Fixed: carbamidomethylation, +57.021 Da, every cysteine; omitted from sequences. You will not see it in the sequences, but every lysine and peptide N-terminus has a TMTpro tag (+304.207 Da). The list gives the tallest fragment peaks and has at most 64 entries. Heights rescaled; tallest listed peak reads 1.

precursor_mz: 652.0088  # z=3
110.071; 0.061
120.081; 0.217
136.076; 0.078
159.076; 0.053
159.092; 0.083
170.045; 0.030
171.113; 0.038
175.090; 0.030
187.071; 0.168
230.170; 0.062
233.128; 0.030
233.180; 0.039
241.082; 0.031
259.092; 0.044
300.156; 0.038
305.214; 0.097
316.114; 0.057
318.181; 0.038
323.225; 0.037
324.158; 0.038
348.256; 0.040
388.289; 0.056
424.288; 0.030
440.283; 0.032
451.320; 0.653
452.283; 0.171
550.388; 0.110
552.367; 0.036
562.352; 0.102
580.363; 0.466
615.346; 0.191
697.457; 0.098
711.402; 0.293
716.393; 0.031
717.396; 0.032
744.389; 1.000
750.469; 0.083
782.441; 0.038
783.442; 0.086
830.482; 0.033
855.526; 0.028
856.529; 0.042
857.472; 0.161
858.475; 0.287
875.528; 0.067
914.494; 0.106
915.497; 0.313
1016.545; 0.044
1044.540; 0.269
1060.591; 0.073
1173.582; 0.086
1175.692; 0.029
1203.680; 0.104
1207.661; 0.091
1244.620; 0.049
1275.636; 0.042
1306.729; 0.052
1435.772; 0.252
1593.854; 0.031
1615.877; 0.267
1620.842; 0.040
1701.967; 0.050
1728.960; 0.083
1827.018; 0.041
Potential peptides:
- FYELGEEAMEK, confident
Modifications: only the fixed ones
Error: -0.3 ppm
Bond coverage: 9 of 10
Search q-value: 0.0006
Measured neutral mass: 1953.005 Da
Fragment assignments: 120.081 = imm. F | 136.076 = imm. Y | 159.076 = int(GE-CO) | 171.113 = int(LG) | 187.071 = int(GE) | 241.082 = int(EE-H2O) | 259.092 = int(EE) | 300.156 = int(ELG) | 305.214 = whole tag | 316.114 = int(GEE) | 424.288 = a1 | 451.320 = y1 | 452.283 = b1 | 562.352 = y2-H2O | 580.363 = y2 | 615.346 = b2 | 711.402 = y3 | 716.393 = a3 | 744.389 = b3 | 782.441 = y4 | 857.472 = b4 | 914.494 = b5

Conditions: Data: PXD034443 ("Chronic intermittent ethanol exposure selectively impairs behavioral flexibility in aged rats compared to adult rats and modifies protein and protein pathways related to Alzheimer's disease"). The sample comes from Rattus norvegicus. The digesting enzyme was trypsin. Which instrument? Q Exactive HF.